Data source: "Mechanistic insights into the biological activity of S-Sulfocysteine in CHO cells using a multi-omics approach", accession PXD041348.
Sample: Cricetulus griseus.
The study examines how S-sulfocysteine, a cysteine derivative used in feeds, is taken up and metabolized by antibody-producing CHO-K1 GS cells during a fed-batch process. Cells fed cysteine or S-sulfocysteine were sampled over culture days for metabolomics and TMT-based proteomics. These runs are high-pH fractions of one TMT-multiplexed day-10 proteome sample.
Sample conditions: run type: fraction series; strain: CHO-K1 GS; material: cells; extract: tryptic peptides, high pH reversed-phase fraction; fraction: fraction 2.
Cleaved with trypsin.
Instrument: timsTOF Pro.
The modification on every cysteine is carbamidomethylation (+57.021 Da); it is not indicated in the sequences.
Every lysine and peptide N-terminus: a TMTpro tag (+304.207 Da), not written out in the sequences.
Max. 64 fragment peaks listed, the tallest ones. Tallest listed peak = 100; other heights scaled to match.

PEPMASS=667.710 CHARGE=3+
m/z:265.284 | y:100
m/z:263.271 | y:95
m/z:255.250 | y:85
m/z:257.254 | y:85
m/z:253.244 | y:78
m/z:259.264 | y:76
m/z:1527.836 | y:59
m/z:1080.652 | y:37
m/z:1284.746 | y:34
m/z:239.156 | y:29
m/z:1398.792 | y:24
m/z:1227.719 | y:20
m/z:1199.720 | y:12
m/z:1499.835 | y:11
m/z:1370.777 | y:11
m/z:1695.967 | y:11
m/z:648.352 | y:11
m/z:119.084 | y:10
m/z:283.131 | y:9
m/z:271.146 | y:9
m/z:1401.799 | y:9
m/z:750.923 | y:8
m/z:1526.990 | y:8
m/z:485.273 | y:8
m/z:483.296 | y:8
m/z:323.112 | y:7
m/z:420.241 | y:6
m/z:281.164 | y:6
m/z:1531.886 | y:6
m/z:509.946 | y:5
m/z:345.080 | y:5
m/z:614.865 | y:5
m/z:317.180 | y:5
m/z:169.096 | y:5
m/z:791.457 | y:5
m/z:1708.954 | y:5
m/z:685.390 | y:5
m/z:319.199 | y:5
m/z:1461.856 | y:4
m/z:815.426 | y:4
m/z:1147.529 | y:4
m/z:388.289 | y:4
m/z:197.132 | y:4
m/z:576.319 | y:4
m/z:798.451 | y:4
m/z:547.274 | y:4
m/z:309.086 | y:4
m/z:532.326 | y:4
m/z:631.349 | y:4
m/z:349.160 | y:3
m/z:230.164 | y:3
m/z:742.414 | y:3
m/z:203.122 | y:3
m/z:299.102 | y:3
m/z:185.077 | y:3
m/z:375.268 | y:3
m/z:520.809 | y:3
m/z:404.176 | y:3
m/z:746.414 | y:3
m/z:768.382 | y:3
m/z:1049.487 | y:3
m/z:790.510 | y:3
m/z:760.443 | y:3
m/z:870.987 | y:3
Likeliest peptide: DIDKFGNEITQL (98%)
PTMs: only the fixed ones; Calculated mass: 2000.1076 Da; Matched intensity: 21%; Bonds covered: 7 of 11; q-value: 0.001
Fragment ions: b1 = 420.241, b4-17^2 = 532.326, b3 = 648.352, y11^2 = 791.457, b4 = 1080.652, b5 = 1227.719, b6 = 1284.746, b7 = 1398.792, a8 = 1499.835, b8 = 1527.836